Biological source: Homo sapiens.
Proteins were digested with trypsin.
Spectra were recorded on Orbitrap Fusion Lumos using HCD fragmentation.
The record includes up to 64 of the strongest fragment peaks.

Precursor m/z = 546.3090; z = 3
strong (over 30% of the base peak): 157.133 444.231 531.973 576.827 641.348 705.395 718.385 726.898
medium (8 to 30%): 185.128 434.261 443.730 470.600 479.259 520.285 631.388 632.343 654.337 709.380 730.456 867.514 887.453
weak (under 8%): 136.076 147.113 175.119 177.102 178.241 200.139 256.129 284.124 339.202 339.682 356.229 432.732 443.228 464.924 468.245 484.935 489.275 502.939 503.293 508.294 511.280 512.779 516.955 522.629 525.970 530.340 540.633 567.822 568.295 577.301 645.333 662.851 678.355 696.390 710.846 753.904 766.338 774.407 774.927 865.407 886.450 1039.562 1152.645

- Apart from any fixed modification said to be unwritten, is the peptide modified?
  Yes. Mods: carbamylation on K3.

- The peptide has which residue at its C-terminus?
  Lysine, K.

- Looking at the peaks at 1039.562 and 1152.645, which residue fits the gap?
  The gap comes to 113.083. The residue that fits is leucine or isoleucine (L/I), residue mass 113.084.

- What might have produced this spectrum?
  1) AIK[+43.0058]ELGDHVTNLRK: highly likely

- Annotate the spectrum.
  147.113 y1
157.133 a2
185.128 b2
200.139 y3-NH3++
339.202 b3-NH3
356.229 b3
434.261 y7++
468.245 b4-NH3
484.935 y12+++
511.280 y9-H2O++
520.285 y9++
522.629 y13+++
530.340 y4
540.633 p-NH3+++
567.822 y10-H2O++
576.827 y10++
631.388 y5
632.343 y11-H2O++
641.348 y11++
718.385 y12-NH3++
726.898 y12++
730.456 y6
774.927 y13-NH3++
867.514 y7
1039.562 y9
1152.645 y10